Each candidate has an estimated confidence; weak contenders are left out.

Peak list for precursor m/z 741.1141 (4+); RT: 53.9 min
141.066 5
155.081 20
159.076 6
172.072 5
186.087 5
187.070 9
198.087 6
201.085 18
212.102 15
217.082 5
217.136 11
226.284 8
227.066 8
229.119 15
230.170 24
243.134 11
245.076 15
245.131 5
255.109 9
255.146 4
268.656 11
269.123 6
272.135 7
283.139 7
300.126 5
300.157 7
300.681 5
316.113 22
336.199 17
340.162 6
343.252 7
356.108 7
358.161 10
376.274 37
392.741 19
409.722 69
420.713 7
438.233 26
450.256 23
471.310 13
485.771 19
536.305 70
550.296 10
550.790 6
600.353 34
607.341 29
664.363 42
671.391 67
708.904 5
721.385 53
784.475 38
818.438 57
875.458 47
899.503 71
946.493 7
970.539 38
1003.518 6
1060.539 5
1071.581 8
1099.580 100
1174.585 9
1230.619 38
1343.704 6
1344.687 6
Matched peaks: y1 +K(+229.16) = 376.274, y2 +C(+57.02) = 536.305, y2^2+ = 268.656, y3 +A = 607.341, y4 +G = 664.363, y5 +G = 721.385, y6 +P = 818.438, y6^2+ = 409.722, y7 +G = 875.458, y7^2+ = 438.233, y8 +A = 946.493, y9 +G = 1003.518, y10 +G = 1060.539, y12 +GG = 1174.585, b1 +(+229.16)-L = 343.252, b2 +Q = 471.310, b3 +E = 600.353, b4 +A = 671.391, b5 +L = 784.475, b6 +D = 899.503, b7 +A = 970.539, b8 +E = 1099.580, b9 +M = 1230.619, b10 +L = 1343.704, a8 = 1071.581, int(GP) = 155.081, int(DA-CO) = 159.076, int(GGG) = 172.072, int(AGG) = 186.087, int(DA) = 187.070, int(EA) = 201.085, int(GPG) = 212.102, int(ED-CO) = 217.082, int(ML-CO) = 217.136, int(ED-H2O) = 227.066, int(LD) = 229.119, int(LE) = 243.134, int(ED) = 245.076, int(ML) = 245.131, int(GPGG) = 269.123, int(GAGP) = 283.139, int(ALD) = 300.157, int(DAE) = 316.113, int(LED) = 358.161, whole tag = 230.170
First choice: (+229.16)-LQEALDAEMLEDEAGGGGAGPGGAC(+57.02)K(+229.16) (confidence 99%)
Modified residues: a TMT 6/10/11-plex tag on the N-terminus, carbamidomethylation on C25 and a TMT 6/10/11-plex tag on K26; Monoisotopic mass: 2960.4261 Da; Bond coverage: 21 of 25; Neutral mass: 2960.427 Da

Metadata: The material is from Homo sapiens. Recorded for this sample: strain: SaOS-2; material: osteosarcoma cells; tmt mix: MST4 overexpression and empty vector control, three replicates each. The protein sample was treated with trypsin for digestion. Acquired on Orbitrap Fusion with HCD.